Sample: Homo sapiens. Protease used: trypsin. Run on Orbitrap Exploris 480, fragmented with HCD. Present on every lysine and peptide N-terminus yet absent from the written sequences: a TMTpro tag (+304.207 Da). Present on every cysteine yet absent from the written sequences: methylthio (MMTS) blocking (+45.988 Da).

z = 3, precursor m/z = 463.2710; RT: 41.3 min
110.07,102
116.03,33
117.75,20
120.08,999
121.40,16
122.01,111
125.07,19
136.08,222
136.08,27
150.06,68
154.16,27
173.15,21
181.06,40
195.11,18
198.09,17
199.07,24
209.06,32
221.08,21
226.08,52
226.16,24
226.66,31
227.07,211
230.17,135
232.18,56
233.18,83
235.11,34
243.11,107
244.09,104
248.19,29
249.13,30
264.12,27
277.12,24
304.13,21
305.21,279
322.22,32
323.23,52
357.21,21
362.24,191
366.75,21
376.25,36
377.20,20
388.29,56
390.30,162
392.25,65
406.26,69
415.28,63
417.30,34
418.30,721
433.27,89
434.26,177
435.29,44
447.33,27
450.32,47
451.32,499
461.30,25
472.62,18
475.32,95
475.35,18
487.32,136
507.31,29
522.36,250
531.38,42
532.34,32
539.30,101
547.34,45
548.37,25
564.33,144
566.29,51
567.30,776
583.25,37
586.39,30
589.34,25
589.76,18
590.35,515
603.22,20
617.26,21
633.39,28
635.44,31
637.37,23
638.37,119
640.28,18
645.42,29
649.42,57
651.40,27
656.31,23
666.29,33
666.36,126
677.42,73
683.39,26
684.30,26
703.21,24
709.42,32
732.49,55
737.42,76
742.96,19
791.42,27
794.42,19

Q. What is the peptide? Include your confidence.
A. {"GLDFEAK": 0.95}

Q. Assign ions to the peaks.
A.
* 451.32 = y1
* 226.16 = y1(2+)
* 522.36 = y2
* 651.40 = y3
* 362.24 = b1
* 475.32 = b2
* 590.35 = b3
* 737.42 = b4
* 633.39 = y3-18
* 447.33 = a2
* 709.42 = a4
* 120.08 = imm. F
* 305.21 = cleaved tag

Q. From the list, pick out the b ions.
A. b1, b2, b3 and b4.

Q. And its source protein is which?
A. Cadherin-1 (CDH1, P12830), residues 441 to 447 (not unique: other genes encoding it, 1).

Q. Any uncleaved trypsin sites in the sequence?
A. Missed cleavages: none.

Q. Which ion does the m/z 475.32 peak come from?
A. m/z 475.32: b2, the first 2 residues (GL), charge 1+.